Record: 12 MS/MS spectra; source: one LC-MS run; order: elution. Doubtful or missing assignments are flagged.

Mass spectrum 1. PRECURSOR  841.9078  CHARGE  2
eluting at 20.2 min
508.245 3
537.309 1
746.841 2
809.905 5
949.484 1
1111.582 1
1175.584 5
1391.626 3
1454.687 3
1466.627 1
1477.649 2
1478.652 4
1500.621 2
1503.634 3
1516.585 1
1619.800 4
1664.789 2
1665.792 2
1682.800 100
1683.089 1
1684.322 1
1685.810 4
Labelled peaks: 508.245 b4, 809.905 precursor-CH4SO++, 949.484 y7, 1175.584 y9, 1391.626 y11, 1682.800 precursor
Sequences that fit: {"YKTDPEM[Oxidation]EKELQR": "fairly confident, 90%"}

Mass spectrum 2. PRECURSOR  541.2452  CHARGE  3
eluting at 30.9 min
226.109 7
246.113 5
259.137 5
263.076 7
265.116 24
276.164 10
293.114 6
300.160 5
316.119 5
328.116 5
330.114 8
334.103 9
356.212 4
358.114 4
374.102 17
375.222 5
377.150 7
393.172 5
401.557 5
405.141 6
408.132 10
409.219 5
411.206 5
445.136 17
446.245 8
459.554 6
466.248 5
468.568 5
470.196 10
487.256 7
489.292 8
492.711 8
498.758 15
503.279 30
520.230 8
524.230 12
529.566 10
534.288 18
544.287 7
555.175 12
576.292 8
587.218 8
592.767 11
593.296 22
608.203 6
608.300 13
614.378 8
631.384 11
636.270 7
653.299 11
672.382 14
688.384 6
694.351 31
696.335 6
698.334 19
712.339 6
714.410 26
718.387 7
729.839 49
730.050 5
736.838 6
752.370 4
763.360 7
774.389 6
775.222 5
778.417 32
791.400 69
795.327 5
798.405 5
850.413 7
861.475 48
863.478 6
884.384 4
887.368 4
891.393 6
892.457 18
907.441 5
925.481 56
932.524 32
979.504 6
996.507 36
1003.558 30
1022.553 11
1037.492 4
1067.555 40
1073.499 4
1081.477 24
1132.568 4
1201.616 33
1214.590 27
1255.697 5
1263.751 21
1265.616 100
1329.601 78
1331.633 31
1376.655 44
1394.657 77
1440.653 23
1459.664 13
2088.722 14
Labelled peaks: 265.116 a2, 293.114 b2, 375.222 y3, 405.141 internal DM[Oxidation]AA, 408.132 b3, 498.758 y9++, 503.279 y5, 534.288 y10++, 555.175 b4, 608.203 b5-H2O, 631.384 y6, 714.410 y7-CH4SO, 729.839 y13++, 778.417 y7, 925.481 y8, 932.524 y9-CH4SO, 979.504 y9-NH3, 996.507 y9, 1003.558 y10-CH4SO, 1067.555 y10, 1214.590 y11, 1265.616 y12-CH4SO, 1329.601 y12, 1394.657 y13-CH4SO, 1440.653 y13-H2O
Sequences that fit: {"YEDM[Oxidation]AAFM[Oxidation]KGAVEK": "confident, 99%"}

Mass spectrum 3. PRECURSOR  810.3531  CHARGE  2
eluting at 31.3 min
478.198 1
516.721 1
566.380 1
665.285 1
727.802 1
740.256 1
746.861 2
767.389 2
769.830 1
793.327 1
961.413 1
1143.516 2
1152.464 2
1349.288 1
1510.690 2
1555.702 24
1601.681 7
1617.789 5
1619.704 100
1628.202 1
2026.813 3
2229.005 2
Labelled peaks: 478.198 b4, 1619.704 precursor
Sequences that fit: {"TM[Oxidation]TQKDVEDM[Oxidation]FSR": "tentative, 60%"}

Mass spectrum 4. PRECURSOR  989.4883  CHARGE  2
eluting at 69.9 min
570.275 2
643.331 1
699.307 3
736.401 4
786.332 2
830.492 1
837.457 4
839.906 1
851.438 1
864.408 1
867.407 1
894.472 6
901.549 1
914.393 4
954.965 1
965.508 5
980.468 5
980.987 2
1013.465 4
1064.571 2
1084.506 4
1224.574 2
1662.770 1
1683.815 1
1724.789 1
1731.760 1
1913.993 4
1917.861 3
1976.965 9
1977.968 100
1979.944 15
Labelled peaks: 570.275 b5, 699.307 b6, 736.401 y6, 786.332 b7, 837.457 y7, 894.472 y8, 914.393 b8, 965.508 y9, 980.468 precursor-H2O++, 980.987 precursor-NH3++, 1013.465 b9, 1064.571 y10, 1084.506 b10, 1224.574 b12-H2O, 1977.968 precursor
Sequences that fit: {"GHVFEESQVAGTPM[Oxidation]FVVK": "fairly confident, 90%"}

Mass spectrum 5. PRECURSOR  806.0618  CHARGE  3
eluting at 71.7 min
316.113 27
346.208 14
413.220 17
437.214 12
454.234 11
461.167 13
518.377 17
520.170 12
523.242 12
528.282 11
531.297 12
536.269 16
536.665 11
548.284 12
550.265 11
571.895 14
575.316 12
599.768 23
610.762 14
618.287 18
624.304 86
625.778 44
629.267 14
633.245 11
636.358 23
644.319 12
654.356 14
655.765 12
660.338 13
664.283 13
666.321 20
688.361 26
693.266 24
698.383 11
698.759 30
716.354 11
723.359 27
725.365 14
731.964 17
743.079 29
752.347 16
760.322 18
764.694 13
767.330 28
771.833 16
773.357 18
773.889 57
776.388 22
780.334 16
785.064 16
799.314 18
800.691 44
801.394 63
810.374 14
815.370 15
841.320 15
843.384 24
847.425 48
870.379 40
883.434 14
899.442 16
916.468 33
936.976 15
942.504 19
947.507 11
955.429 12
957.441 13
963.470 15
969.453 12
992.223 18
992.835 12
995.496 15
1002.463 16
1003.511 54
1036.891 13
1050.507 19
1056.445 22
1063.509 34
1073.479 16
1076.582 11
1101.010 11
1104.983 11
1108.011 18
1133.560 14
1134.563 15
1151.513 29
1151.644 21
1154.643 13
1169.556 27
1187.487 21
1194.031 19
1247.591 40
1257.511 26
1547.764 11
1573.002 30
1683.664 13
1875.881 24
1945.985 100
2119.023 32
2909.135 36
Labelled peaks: 346.208 y3, 454.234 b5-H2O, 461.167 internal PSM[Oxidation]E, 624.304 y11++, 688.361 y6, 773.889 y14++, 870.379 b9, 899.442 y8-NH3, 916.468 y8, 969.453 b10, 1050.507 y20-NH3++, 1063.509 y9, 1169.556 b12, 1247.591 y11
Sequences that fit: {"AEVTAPDGEVSLPSM[Oxidation]EVDVQAQK": "fairly confident, 90%"}

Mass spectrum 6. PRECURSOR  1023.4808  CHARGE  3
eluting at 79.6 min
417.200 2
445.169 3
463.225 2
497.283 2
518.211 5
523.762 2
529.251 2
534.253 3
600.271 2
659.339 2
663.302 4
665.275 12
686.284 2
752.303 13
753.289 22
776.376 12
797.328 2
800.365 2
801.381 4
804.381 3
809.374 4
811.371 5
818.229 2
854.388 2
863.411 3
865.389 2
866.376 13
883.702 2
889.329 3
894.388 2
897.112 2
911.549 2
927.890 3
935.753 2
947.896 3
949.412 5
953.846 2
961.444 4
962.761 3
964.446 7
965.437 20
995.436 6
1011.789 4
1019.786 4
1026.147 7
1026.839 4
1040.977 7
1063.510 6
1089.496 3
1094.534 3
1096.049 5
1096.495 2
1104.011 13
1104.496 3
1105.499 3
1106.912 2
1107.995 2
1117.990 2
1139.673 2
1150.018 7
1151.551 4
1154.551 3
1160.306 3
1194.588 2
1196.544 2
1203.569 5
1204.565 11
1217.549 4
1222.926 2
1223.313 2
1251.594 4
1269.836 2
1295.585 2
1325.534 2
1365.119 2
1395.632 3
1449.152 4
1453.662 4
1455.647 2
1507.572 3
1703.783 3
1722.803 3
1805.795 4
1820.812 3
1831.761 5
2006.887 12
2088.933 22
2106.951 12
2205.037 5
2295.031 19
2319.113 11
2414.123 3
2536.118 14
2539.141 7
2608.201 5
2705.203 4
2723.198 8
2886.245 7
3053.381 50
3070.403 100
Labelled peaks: 665.275 y5, 752.303 y6, 801.381 y7-CH4SO, 865.389 y7, 964.446 y8, 1063.510 y9, 1089.496 y19++, 1251.594 y11, 1453.662 y13
Sequences that fit: {"VLYDAELSQMQTHVSDTSVVLSM[Oxidation]DNNR": "fairly confident, 90%"}

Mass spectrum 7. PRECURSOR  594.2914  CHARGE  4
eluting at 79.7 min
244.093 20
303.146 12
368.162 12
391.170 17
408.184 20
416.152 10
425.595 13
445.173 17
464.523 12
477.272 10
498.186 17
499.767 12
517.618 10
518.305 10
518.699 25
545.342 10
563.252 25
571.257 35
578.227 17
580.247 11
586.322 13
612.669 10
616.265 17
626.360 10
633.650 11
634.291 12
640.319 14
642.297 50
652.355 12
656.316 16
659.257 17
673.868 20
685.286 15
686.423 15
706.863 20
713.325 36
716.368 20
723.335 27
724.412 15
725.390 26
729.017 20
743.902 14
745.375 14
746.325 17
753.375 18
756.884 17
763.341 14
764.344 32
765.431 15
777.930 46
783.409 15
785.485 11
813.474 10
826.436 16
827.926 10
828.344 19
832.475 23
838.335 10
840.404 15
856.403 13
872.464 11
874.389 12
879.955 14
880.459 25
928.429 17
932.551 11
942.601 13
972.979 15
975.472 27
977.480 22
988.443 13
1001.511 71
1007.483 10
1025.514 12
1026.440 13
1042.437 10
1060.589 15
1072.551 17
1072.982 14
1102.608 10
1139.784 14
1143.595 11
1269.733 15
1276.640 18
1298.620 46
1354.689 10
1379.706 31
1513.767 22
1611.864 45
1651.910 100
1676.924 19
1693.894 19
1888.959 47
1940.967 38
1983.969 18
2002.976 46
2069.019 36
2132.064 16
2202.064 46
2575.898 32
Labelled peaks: 391.170 y3-NH3, 408.184 y3, 571.257 y4, 616.265 b6, 642.297 y5, 713.325 y6, 756.884 y13++, 828.344 y7, 879.955 y15++, 880.459 y15++ isotope, 975.472 b18-NH3++, 1001.511 y17++, 1042.437 y9, 1298.620 y11, 1611.864 y14, 1983.969 y17-H2O, 2202.064 y19
Sequences that fit: {"TAAENEFVTLKKDVDAAYM[Oxidation]NK": "confident, 99%"}

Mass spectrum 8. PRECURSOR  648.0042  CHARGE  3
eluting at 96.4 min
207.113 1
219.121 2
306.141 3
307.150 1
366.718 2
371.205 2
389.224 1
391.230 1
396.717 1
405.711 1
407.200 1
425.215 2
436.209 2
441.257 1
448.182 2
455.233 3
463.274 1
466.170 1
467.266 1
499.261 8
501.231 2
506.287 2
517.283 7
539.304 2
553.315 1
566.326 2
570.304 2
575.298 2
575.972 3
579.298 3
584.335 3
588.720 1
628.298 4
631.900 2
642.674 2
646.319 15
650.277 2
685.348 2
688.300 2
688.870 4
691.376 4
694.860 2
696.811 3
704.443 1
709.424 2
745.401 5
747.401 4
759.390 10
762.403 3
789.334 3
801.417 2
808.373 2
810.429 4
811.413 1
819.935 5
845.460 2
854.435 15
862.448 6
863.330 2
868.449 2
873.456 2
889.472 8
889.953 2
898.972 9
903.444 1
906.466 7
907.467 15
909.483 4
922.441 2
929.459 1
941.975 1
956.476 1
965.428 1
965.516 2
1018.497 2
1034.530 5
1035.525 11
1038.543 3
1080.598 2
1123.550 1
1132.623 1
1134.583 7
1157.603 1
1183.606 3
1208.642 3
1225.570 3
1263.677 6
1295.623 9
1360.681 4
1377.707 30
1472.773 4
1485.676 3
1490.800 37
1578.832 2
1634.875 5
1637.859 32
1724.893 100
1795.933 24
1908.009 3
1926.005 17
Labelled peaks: 306.141 b3, 371.205 y6-H2O++, 499.261 y4-H2O, 517.283 y4, 628.298 y5-H2O, 646.319 y5, 688.870 y11++, 745.401 y12++, 759.390 y6, 810.429 y13-NH3++, 862.448 y14++, 889.472 y15-NH3++, 889.953 b15-NH3++, 906.466 y7, 1034.530 y8, 1183.606 b10, 1472.773 y12-NH3, 1795.933 b15
Sequences that fit: {"FASFIDKVQFLEQQNK": "confident, 99%"}

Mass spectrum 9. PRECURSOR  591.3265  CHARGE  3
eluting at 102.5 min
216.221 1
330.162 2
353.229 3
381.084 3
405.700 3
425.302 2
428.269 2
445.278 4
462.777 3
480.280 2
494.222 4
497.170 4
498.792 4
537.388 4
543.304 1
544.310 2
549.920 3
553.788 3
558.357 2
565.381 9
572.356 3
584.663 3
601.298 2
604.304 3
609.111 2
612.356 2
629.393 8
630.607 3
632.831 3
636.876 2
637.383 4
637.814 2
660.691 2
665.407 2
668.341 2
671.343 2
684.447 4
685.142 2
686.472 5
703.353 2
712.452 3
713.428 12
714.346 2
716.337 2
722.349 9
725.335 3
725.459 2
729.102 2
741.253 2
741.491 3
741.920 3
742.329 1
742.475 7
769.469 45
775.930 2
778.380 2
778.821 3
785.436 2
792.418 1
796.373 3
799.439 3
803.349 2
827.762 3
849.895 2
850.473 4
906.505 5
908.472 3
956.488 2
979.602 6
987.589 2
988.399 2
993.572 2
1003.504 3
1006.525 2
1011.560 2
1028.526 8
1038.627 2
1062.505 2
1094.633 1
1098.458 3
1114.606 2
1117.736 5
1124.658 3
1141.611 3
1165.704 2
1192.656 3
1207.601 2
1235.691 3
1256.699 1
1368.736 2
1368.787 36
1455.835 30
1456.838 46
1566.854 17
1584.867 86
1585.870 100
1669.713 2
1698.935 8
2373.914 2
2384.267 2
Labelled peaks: 353.229 b3, 494.222 y4, 537.388 a5, 565.381 b5, 604.304 y11++, 712.452 b6, 722.349 y6, 769.469 b7, 799.439 y15-H2O++, 979.602 b9, 1003.504 y9, 1207.601 y11
Sequences that fit: {"RPVVLFGPIADIAM[Oxidation]EK": "fairly confident, 90%"}
Looks chimeric with: ALESPERPFLAILGGAK, 3+, precursor 590.33. Ions: 445.278 y5, 558.357 y6, 629.393 y7, 1455.835 y14, 1584.867 y15

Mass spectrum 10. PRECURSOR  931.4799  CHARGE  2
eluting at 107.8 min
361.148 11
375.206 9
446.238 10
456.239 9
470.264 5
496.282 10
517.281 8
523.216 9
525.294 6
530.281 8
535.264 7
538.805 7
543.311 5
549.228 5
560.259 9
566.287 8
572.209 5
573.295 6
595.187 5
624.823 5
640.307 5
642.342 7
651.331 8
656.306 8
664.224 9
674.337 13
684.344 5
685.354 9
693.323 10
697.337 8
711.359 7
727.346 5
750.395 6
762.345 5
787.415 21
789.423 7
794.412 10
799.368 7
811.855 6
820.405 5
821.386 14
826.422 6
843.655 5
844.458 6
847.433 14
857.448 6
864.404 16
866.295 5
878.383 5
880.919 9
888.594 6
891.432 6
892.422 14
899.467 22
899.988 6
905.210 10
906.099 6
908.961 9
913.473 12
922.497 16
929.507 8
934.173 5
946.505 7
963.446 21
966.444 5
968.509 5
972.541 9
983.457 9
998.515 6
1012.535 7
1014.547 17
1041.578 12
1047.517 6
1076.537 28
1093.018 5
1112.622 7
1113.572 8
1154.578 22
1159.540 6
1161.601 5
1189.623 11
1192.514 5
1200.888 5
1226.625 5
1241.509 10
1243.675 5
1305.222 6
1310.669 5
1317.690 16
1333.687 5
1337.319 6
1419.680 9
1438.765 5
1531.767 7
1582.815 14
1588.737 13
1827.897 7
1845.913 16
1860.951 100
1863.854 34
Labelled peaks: 361.148 b4, 656.306 b7-NH3, 693.323 y5, 821.386 y6, 892.422 y7, 963.446 y8, 1012.535 y9-CH4SO, 1041.578 b11, 1076.537 y9, 1189.623 y10, 1317.690 y11
Sequences that fit: {"M[Oxidation]VGGIAQIIAAQEEM[Oxidation]LR": "fairly confident, 90%"}

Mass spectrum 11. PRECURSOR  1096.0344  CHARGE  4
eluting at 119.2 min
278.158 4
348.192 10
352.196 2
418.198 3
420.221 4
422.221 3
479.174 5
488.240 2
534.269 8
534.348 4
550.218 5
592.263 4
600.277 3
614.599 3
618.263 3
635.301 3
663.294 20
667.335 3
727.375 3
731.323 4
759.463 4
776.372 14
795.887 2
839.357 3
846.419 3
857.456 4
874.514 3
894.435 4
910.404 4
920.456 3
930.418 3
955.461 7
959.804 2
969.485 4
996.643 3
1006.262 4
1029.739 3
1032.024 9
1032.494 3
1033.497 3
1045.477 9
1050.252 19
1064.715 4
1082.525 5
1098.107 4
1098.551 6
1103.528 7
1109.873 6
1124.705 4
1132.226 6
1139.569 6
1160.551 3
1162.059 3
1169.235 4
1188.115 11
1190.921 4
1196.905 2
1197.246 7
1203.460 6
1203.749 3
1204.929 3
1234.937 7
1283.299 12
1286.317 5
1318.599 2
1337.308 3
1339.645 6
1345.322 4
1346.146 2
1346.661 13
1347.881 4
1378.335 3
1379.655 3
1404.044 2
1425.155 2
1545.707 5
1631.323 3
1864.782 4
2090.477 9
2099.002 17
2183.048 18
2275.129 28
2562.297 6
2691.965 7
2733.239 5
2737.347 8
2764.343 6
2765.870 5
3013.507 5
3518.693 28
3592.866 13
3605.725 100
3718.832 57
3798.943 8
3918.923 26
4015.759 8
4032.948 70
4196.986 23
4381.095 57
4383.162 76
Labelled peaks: 348.192 b3, 352.196 internal THI, 479.174 internal YDAE, 635.301 a6, 663.294 b6, 759.463 y7, 776.372 b7, 857.456 y15++, 910.404 b16++, 959.804 y26+++, 1032.024 y18++, 1045.477 b19-NH3++, 1103.528 b20++, 1283.299 y34+++, 1345.322 y36+++, 2090.477 y37-NH3++, 2099.002 y37++, 2275.129 y20, 2562.297 y23, 2764.343 y25, 3518.693 y31, 3605.725 y32, 3718.832 y33, 3918.923 y35, 4196.986 y37, 4381.095 precursor
Sequences that fit: {"ALYDAELSQM[Oxidation]QTHISDTSVVLSM[Oxidation]DNNRNLDLDSIIAEVK": "fairly confident, 90%"}

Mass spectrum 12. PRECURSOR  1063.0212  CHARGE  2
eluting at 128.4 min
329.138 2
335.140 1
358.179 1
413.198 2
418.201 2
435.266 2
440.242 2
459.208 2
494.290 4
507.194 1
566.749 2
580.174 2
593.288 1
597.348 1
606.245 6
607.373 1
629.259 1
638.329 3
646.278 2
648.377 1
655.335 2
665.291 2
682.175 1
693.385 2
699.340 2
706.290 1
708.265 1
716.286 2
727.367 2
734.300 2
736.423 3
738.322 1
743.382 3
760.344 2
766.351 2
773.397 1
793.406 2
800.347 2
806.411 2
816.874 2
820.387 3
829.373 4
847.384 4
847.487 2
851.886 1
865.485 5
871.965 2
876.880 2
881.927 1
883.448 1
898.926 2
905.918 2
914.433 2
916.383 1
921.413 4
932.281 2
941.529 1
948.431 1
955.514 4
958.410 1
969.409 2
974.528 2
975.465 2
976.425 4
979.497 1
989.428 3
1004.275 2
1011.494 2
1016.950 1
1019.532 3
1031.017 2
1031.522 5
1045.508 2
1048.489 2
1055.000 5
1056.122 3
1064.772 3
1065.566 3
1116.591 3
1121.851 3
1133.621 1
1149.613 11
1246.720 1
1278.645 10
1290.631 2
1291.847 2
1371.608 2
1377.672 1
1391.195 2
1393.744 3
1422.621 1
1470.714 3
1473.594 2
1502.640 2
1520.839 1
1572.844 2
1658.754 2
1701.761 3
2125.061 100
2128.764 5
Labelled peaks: 459.208 b4, 494.290 y4, 606.245 b5, 607.373 y5, 716.286 b6-H2O, 734.300 b6, 736.423 y6, 829.373 b7-H2O, 847.384 b7, 948.431 a8, 958.410 b8-H2O, 976.425 b8, 979.497 y8, 1031.017 precursor-CH4SO++, 1149.613 y10, 1278.645 y11, 1371.608 b12-H2O
Sequences that fit: {"TDLEM[Oxidation]QIEGLNEELAYLK": "confident, 99%"}

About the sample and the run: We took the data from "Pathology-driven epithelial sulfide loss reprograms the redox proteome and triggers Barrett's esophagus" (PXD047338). The sample under study is from Homo sapiens. The study examines protein persulfidation and total proteome changes in esophageal epithelium across healthy squamous, reflux-exposed (GERD) and metaplastic (Barrett's esophagus) tissue from patients. Experimental models altering hydrogen sulfide levels are also used. The sample: material: esophageal biopsy. Digested with trypsin. Instrument for these spectra: timsTOF Pro 2.